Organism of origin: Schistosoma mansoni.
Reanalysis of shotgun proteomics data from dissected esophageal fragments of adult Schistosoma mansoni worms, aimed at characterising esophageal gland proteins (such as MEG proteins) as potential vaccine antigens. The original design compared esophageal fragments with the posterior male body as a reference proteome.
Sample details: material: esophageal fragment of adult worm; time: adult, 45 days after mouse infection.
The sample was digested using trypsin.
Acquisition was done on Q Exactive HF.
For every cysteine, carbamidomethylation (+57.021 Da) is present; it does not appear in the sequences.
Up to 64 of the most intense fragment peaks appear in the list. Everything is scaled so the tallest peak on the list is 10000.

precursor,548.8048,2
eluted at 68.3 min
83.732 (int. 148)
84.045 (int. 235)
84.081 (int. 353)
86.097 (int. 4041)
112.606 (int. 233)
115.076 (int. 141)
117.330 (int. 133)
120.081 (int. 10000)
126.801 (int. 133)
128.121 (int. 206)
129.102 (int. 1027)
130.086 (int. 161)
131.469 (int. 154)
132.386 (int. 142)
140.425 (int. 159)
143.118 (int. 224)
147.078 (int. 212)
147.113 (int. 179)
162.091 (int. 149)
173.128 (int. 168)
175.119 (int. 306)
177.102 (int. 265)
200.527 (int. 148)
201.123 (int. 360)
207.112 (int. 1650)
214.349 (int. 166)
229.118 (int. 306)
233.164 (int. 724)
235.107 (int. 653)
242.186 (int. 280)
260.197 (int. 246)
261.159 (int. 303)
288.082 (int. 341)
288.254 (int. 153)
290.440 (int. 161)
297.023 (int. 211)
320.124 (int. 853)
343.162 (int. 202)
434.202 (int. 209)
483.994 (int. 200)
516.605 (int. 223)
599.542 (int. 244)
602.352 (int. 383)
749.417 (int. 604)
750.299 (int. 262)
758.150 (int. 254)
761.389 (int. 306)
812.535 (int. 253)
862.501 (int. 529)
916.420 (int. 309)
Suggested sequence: SFLFLNDIK (firm)
PTMs: none | Formula: C53H81N11O14 | Theoretical neutral mass: 1095.5964 Da | Error: -1.3 ppm | Intensity explained: 75% | Protein match: Enhancer of mRNA-decapping protein 4 (A0A3Q0KRM3) | Location: 319-327 | Species: Schistosoma mansoni | Order not fixed by the main ion series: S1-F2, L5-D7
Peak identities:
84.081  immonium K-NH3
86.097  immonium L/I
120.081  immonium F
129.102  y(1)-H2O
130.086  y(1)-NH3
147.113  y(1)
201.123  int DI-CO
207.112  a(2)
229.118  int DI
233.164  int FL-CO
235.107  b(2)
242.186  y(2)-H2O
260.197  y(2)
261.159  int FL
343.162  int LND
602.352  y(5)
749.417  y(6)
862.501  y(7)